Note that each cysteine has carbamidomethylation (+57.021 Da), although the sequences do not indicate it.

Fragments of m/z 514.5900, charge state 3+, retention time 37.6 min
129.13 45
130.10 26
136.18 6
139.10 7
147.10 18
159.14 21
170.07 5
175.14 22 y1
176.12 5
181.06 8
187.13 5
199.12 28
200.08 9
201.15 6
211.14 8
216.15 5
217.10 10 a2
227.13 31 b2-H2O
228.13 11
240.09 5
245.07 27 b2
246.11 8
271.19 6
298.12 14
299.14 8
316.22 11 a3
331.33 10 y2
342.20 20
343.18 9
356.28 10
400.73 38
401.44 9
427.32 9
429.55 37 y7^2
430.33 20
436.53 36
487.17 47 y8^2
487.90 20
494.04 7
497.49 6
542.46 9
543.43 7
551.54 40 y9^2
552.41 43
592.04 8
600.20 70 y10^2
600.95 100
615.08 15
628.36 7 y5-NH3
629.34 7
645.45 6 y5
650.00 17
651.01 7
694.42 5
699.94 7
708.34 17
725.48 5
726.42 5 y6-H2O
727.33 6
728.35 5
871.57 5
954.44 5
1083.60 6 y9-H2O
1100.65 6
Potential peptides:
  EDVPEDIVANERR	high, 99%
Calculated mass: 1540.7481 Da
Precursor mass error: +0.0 ppm
Bond coverage: 8 of 12
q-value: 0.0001
From protein: Elongation factor Ts (tsf, A0QVB9)
Organism: Mycolicibacterium smegmatis
Measured neutral mass: 1540.748 Da
Order taken from the database: E1-D2, I7-V8, A9-E11

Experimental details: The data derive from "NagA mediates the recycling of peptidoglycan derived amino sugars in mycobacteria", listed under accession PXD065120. The specimen is from Mycolicibacterium smegmatis. Sample conditions: material: whole cells; medium: Middlebrook 7H9; time: mid-exponential phase (OD600 0.8); genotype: wild type. Digestion: trypsin. Instrument = Orbitrap Fusion. Low-resolution MS/MS; allow 0.5 m/z on fragment masses.